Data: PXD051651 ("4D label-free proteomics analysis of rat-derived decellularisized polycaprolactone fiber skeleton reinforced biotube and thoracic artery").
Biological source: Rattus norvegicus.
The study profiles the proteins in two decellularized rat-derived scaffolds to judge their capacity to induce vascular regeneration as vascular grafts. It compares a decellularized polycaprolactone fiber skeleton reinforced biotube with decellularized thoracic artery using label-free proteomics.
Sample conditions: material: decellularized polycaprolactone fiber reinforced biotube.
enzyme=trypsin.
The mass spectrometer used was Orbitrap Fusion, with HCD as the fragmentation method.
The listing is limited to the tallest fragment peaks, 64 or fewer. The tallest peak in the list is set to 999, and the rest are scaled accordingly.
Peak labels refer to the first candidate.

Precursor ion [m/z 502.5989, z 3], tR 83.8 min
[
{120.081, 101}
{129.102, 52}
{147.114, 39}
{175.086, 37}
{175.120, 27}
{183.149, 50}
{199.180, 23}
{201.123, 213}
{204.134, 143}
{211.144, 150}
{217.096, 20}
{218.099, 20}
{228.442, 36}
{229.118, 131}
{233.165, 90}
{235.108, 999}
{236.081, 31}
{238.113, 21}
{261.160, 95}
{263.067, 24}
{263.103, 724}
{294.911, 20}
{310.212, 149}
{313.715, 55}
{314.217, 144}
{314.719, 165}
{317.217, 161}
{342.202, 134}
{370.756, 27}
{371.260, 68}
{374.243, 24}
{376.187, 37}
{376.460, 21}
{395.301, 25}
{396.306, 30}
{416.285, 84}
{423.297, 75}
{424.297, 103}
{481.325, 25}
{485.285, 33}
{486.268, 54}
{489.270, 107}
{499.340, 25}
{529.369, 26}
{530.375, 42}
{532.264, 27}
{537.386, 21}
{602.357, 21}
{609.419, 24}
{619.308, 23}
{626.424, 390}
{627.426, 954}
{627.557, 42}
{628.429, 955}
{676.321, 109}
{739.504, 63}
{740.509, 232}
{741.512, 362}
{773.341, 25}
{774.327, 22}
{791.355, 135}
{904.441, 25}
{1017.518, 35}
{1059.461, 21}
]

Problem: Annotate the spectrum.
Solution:
- 147.114: y1
- 204.134: y2
- 532.264: y5
- 619.308: y6
- 676.321: y7
- 791.355: y8
- 904.441: y9
- 1017.518: y10
- 229.118: b2
- 342.202: b3
- 489.270: b4
- 602.357: b5
- 129.102: y1-H2O
- 773.341: y8-H2O
- 774.327: y8-NH3
- 201.123: a2
- 120.081: immonium F

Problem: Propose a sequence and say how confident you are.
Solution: DIIFLLDGSDNVGK
Confidence in the match: very high
Competing matches: none
Looks chimeric with: DFLPLVLGK [z=2] - b2 263.103, y3 317.217, b3 376.187, y4 416.285, y5 529.369, y6 626.424, y7 739.504